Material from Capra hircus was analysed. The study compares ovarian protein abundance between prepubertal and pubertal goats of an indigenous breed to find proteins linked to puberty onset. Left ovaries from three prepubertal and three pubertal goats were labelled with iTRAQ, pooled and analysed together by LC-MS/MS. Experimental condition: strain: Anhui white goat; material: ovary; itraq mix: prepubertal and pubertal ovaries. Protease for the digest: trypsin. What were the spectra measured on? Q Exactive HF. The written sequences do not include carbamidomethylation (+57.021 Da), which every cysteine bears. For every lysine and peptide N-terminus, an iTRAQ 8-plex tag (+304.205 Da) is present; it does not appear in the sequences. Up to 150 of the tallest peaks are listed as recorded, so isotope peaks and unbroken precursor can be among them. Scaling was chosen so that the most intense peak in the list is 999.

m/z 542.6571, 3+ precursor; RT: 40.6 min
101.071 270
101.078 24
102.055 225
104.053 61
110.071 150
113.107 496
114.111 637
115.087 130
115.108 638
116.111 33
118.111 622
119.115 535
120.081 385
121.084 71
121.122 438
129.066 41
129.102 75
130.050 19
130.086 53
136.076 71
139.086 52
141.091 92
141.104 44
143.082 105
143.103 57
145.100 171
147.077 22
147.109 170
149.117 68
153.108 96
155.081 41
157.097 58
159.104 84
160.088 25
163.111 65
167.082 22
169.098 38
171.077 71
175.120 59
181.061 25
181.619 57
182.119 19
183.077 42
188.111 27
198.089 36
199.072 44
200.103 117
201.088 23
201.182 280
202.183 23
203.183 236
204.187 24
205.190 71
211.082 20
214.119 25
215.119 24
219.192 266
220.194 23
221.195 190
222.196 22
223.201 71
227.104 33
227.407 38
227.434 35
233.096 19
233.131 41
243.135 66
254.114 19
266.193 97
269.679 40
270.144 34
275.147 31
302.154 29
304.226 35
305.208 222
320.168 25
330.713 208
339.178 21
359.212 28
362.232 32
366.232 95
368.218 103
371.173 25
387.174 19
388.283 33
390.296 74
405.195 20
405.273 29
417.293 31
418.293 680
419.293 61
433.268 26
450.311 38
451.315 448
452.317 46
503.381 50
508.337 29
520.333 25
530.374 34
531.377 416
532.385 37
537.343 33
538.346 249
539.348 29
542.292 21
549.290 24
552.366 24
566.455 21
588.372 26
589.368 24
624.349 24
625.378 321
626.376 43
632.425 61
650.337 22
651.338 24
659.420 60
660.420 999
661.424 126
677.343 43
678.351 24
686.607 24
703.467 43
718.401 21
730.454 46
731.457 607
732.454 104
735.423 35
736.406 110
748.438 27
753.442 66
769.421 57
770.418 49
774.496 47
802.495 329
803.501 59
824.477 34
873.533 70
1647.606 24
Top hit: LLEAAAQSSK (prob. 99%)
PTMs: only the fixed ones | Monoisotopic mass: 1624.9609 Da | Error: -7.0 ppm | Intensity explained: 65% | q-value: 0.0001 | Order taken from the database: none
Peak labels: 101.07: immonium Q; 102.06: immonium E; 113.11: tag reporter; 114.11: tag reporter; 115.09: internal-AA-CO; 115.11: tag reporter; 116.11: tag reporter; 118.11: tag reporter; 119.12: tag reporter; 121.12: tag reporter; 143.08: internal-AA; 200.10: internal-AQ; 214.12: internal-AAA; 243.14: internal-LE; 269.68: y2++; 305.21: intact tag; 368.22: y4-H2O++; 390.30: a1; 418.29: b1; 419.29: b1 M+1; 451.32: y1; 452.32: y1 M+1; 503.38: a2; 520.33: y2-H2O; 531.38: b2; 532.39: b2 M+1; 538.35: y2; 539.35: y2 M+1; 625.38: y3; 626.38: y3 M+1; 632.43: a3; 660.42: b3; 661.42: b3 M+1; 703.47: a4; 731.46: b4; 732.45: b4 M+1; 735.42: y4-H2O; 736.41: y4-NH3; 753.44: y4; 774.50: a5; 802.50: b5; 803.50: b5 M+1; 824.48: y5; 873.53: b6